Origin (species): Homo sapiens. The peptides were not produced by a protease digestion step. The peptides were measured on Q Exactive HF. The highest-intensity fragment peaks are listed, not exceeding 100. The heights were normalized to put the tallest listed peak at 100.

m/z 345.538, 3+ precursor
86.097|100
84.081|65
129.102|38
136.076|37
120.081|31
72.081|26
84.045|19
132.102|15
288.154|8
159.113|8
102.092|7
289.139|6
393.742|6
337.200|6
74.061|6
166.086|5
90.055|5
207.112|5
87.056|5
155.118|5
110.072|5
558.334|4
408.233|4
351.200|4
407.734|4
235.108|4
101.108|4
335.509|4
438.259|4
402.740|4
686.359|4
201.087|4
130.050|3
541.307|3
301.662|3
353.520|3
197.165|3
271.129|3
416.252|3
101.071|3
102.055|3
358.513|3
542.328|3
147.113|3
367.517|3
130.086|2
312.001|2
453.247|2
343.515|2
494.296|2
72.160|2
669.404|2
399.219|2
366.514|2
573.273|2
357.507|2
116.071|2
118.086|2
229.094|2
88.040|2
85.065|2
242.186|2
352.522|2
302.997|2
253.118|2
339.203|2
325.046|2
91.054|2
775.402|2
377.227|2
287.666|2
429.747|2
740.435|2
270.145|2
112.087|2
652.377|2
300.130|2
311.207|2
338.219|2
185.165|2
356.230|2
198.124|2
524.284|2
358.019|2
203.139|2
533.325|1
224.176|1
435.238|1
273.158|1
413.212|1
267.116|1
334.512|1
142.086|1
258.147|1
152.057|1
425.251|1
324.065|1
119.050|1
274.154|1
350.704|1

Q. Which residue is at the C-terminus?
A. Leucine or isoleucine [L/I].

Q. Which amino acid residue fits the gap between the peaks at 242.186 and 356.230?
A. The interval measures 114.044 and matches asparagine (N), residue mass 114.043.

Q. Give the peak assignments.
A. 132.10 -> y1 +I, 203.14 -> y2 +A, 494.30 -> y4 +KY, 242.19 -> b2 +KL, 356.23 -> b3 +N, 541.31 -> b5 +NA, 669.40 -> b6 +K, 224.18 -> b2-18, 338.22 -> b3-18, 339.20 -> b3-17, 453.25 -> b4-17, 524.28 -> b5-17, 652.38 -> b6-17, 407.73 -> b7-18(2+), 101.11 -> a1, 300.13 -> internal-NNA, 413.21 -> internal-LNNA, 84.08 -> imm. K-17, 86.10 -> imm. L/I, 87.06 -> imm. N, 136.08 -> imm. Y

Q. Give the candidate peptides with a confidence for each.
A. KLNNAKYAI
P(correct): 0.99

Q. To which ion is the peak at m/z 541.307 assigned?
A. For m/z 541.307, the assignment is b5: the first 5 residues (KLNNA), charge 1+.

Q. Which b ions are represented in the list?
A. b2, b3, b5 and b6.

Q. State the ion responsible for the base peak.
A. Identity of m/z 86.097: imm. L/I - the immonium ion of leucine or isoleucine.